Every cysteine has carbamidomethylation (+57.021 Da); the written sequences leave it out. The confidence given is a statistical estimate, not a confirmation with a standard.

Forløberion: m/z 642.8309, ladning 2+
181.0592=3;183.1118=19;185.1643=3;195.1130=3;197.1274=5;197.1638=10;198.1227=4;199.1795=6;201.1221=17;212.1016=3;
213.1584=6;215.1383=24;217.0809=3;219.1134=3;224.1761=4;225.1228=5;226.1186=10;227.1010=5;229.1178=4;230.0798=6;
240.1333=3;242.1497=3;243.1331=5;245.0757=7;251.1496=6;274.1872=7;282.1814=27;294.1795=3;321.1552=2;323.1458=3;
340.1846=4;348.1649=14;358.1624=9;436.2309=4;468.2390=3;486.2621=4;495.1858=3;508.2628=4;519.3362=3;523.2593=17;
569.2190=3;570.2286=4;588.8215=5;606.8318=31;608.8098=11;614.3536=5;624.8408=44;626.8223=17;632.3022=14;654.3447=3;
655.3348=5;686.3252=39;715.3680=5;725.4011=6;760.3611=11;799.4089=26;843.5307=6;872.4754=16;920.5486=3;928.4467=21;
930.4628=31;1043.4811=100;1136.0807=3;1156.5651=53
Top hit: KLDELYGTW[Trp->Kynurenin]R (0.85); something else (0.15)
Mods: oxidation to kynurenine on W9
Mass error: -2.9 ppm
Matched intensity: 40%
Bonds covered: 6 of 9
Precursor neutral mass: 1283.647 Da
Residues the ladder does not order: G7-R10
Annotation: 523.2593 y4+ | 686.3252 y5+ | 799.4089 y6+ | 928.4467 y7+ | 1043.4811 y8+ | 1156.5651 y9+ | 486.2621 b4+ | 348.1649 y2-NH3+ | 224.1761 b2-H2O+ | 340.1846 b3-NH3+ | 468.2390 b4-H2O+ | 358.1624 internal-LDE

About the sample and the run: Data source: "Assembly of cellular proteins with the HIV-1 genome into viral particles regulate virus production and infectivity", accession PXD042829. Origin (species): Homo sapiens. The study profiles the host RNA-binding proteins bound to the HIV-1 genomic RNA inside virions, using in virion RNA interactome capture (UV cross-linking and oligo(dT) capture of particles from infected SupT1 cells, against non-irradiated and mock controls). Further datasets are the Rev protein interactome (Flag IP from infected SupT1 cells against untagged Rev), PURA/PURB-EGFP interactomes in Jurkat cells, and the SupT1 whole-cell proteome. Sample details: strain: SupT1; material: Flag immunoprecipitate from cell lysate. Digestion of the proteins employed trypsin. MS/MS acquired on Q Exactive. Fragment peaks have been charge-reduced to 1+ wherever their charge could be determined.